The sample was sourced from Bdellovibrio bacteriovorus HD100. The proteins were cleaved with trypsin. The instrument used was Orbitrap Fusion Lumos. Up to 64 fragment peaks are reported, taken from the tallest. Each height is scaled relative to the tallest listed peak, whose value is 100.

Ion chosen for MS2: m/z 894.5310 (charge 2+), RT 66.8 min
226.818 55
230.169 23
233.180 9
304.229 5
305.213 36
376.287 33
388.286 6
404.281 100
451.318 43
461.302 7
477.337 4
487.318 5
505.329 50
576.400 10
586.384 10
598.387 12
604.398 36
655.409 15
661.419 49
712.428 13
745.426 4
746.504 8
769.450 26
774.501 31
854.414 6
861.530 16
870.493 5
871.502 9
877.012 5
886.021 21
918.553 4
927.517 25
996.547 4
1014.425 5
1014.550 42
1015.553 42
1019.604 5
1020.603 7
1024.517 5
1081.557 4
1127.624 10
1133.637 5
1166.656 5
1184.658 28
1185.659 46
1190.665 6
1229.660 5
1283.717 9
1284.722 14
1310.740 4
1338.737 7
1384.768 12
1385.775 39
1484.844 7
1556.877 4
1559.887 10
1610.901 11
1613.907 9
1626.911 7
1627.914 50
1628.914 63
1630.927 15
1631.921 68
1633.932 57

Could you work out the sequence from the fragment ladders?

Neutral precursor mass: 1787.047 Da, from m/z 894.5310 at charge 2+.

Take water plus a proton (19.018) as the start and read the y series from the C-terminus:
y1 451.318: +432.300 = K(+304.21)
y2 598.387: +147.069 = F
y3 655.409: +57.022 = G
y4 712.428: +57.019 = G
y5 769.450: +57.022 = G
y6 870.493: +101.043 = T
y7 927.517: +57.024 = G
y8 1014.550: +87.033 = S
y9 1127.624: +113.074 = L/I
y10 1184.658: +57.034 = G
y11 1283.717: +99.059 = V
y12 1384.768: +101.051 = T
What remains between the final y ion and the whole peptide (MH+)? 403.29 = V with the terminal +304.21

From a start of one proton (1.007), the b ions read from the N-terminal end:
b1 404.281: +403.274 = V with the terminal +304.21
b2 505.329: +101.048 = T
b3 604.398: +99.069 = V
b4 661.419: +57.021 = G
b5 774.501: +113.082 = L/I
b6 861.530: +87.029 = S
b7 918.553: +57.023 = G
b8 1019.604: +101.051 = T
b(n) 1133.637: +114.033 = a gap consistent with N, or G + G
b(n) 1190.665: +57.028 = G
Step from the last b ion to MH+ less water: 579.38 = a gap that could be F + K(+304.21)

Matched to (tmtpro)-VTVGISGTGGGFK(tmtpro), 1787.044 Da calc. The masses do not tell L from I, so that choice is not read from the ladders.

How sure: 0.99
Fragment matches: {"whole tag": 305.213, "a1": 376.287, "b1": 404.281, "y1": 451.318, "a2": 477.337, "b2-H2O": 487.318, "b2": 505.329, "a3": 576.400, "b3-H2O": 586.384, "y2": 598.387, "b3": 604.398, "y3": 655.409, "b4": 661.419, "y4": 712.428, "a5": 746.504, "y5": 769.450, "b5": 774.501, "b6": 861.530, "y6": 870.493, "precursor-NH3^2+": 886.021, "b7": 918.553, "y7": 927.517, "y8-H2O": 996.547, "y8": 1014.550, "y8 isotope": 1015.553, "b8": 1019.604, "y9": 1127.624, "b10": 1133.637, "y10-H2O": 1166.656, "y10": 1184.658, "b11": 1190.665, "y11": 1283.717, "y12": 1384.768}